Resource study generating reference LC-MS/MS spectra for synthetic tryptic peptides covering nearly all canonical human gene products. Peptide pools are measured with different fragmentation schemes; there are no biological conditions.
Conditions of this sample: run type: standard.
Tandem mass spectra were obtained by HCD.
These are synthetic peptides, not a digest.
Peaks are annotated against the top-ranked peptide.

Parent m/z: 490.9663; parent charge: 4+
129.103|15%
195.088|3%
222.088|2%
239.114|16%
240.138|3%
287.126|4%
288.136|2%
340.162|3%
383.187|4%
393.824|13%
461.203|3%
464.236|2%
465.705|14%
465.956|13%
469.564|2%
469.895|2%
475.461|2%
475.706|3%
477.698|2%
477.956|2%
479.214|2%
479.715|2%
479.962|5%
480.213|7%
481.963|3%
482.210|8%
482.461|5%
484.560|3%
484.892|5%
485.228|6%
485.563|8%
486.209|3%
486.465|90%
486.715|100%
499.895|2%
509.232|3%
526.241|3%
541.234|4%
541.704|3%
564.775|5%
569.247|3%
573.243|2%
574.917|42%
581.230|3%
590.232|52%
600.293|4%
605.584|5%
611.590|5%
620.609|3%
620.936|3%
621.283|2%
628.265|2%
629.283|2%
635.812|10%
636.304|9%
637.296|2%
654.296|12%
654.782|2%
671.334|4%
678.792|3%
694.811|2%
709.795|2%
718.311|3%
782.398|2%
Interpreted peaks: 573.243 -> y4; 287.126 -> y4^2; 541.704 -> y8^2; 590.232 -> y9^2; 393.824 -> y9^3; 718.311 -> y11^2; 479.214 -> y11^3; 541.234 -> y12^3; 574.917 -> y13^3; 620.609 -> y14^3; 465.705 -> y14^4; 239.114 -> b2; 340.162 -> b3; 526.241 -> b4; 654.296 -> b5; 782.398 -> b6; 637.296 -> b10^2; 694.811 -> b11^2; 509.232 -> b12^3; 605.584 -> b14^3; 129.103 -> y1-18; 581.230 -> y9-18^2; 709.795 -> y11-17^2; 383.187 -> b6-17^2; 486.465 -> p-18^4; 486.715 -> p-17^4; 288.136 -> internal TW; 465.956 -> y14^4 isotope
Likeliest peptide: THTWQKPYAC(cam)DHC(cam)EK
Conf.: confident
Modified residues: carbamidomethylation on C10 and carbamidomethylation on C13; Calculated mass: 1959.8356 Da; Intensity explained: 76%; Measured neutral mass: 1959.836 Da; Order not fixed by the main ion series: Y8-C10, C13-E14